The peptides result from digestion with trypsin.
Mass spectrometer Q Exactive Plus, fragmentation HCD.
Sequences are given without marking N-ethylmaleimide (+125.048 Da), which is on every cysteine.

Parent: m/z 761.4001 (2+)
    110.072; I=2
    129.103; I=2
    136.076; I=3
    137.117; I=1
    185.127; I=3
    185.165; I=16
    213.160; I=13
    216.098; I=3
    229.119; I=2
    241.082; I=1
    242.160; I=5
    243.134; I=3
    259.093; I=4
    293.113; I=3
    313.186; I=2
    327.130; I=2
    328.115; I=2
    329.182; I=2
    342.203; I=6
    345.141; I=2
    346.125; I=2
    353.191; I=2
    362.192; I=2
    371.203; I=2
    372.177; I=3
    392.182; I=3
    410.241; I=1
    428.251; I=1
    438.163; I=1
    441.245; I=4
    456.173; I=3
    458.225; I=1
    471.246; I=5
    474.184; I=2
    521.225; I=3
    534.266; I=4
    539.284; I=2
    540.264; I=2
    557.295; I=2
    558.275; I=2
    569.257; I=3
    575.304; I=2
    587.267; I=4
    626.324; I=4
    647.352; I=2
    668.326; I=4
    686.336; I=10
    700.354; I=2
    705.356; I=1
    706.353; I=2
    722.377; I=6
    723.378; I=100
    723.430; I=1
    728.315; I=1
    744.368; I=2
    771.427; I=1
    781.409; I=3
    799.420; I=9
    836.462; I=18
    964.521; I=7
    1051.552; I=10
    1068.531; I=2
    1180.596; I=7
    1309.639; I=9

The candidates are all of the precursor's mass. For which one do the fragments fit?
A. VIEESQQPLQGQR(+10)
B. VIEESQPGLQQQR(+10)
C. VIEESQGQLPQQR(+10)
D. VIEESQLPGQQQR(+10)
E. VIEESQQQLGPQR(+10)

D - VIEESQLPGQQQR(+10).

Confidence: 99%
Peak identities:
185.127	y(1)
313.186	y(2)
441.245	y(3)
626.324	y(5)
723.378	y(6)
362.192	y(6)²⁺
836.462	y(7)
964.521	y(8)
1051.552	y(9)
1180.596	y(10)
1309.639	y(11)
213.160	b(2)
342.203	b(3)
471.246	b(4)
558.275	b(5)
686.336	b(6)
799.420	b(7)
706.353	y(6)-NH3
540.264	b(5)-H2O
668.326	b(6)-H2O
781.409	b(7)-H2O
185.165	a(2)
771.427	a(7)
216.098	int SQ
241.082	int EE-H2O
243.134	int IE
259.093	int EE
327.130	int ESQ-H2O
328.115	int EES-H2O
329.182	int SQL
345.141	int ESQ
346.125	int EES
372.177	int IEE
458.225	int ESQL
474.184	int EESQ